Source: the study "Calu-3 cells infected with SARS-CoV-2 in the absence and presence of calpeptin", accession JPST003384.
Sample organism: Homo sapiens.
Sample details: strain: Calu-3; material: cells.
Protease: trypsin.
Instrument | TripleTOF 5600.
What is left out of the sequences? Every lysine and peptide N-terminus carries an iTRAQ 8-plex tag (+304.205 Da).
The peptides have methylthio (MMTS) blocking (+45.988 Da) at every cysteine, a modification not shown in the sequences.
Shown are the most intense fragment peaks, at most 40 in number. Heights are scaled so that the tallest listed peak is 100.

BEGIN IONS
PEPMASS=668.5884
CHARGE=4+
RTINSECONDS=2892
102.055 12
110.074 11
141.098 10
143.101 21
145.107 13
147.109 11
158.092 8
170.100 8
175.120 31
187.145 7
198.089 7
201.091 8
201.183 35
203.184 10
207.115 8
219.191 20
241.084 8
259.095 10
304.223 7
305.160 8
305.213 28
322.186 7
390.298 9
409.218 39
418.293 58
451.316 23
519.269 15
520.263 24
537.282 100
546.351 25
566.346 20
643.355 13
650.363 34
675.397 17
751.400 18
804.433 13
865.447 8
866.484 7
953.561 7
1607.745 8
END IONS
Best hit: LQEEM[+15.9949]LQREEAENTLQSFR
Match confidence: 0.99
Calculated mass: 2670.3226 Da
Mass error: +0.7 ppm
Share of listed intensity explained: 59%
Cleavages seen: 11 of 18
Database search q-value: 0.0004
Protein's organism: Homo sapiens
Neutral mass: 2670.324 Da
Residues the ladder does not order: M5-E12
Assignments: 537.282: y4, 418.293: b1, 409.218: y3, 650.363: y5, 175.120: y1, 305.213: intact tag, 546.351: b2, 751.400: y6, 675.397: b3, 519.269: y4-H2O, 804.433: b4, 102.055: immonium E, 390.298: a1, 158.092: y1-NH3, 305.160: y2-NH3, 865.447: y7, 322.186: y2